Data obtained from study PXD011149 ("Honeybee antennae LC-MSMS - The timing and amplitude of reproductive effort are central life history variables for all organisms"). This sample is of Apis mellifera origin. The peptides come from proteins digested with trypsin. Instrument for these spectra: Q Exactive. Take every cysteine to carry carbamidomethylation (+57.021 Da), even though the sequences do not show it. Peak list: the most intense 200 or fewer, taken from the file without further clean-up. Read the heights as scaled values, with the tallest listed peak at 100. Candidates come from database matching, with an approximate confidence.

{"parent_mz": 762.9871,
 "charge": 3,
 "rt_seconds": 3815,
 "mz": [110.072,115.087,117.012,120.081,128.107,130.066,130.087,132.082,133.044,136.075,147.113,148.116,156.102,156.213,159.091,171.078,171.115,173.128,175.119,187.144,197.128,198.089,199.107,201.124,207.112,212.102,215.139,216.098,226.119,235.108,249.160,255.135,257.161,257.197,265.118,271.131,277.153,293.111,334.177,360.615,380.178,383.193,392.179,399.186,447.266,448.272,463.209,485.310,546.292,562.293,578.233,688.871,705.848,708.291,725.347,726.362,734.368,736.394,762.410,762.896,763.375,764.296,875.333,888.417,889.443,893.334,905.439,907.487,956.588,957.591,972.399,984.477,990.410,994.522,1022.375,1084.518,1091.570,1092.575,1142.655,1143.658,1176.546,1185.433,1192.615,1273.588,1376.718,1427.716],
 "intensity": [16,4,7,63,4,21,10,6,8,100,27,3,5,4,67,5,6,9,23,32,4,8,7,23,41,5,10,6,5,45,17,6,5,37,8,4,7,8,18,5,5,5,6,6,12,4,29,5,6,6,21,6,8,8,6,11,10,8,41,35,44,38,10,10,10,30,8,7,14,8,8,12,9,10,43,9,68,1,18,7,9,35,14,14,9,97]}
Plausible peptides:
#1 TLDETENWLYEEGEDCQR - 90%
PTMs: only the fixed ones
Molecular formula: C95H139N25O39S
Monoisotopic mass: 2285.9383 Da
Intensity explained: 29%
Residues the ladder does not order: T1-L2, D3-L9, E12-E14, C16-Q17
What each peak is: 136.075 imm. Y; 159.091 imm. W; 1022.375 y8; 1185.433 y9; 187.144 a2; 893.334 y7; 463.209 y3; 175.119 y1; 578.233 y4; 875.333 y7-H2O; 215.139 b2; 133.044 imm. C(cam); 972.399 b8-NH3; 197.128 b2-H2O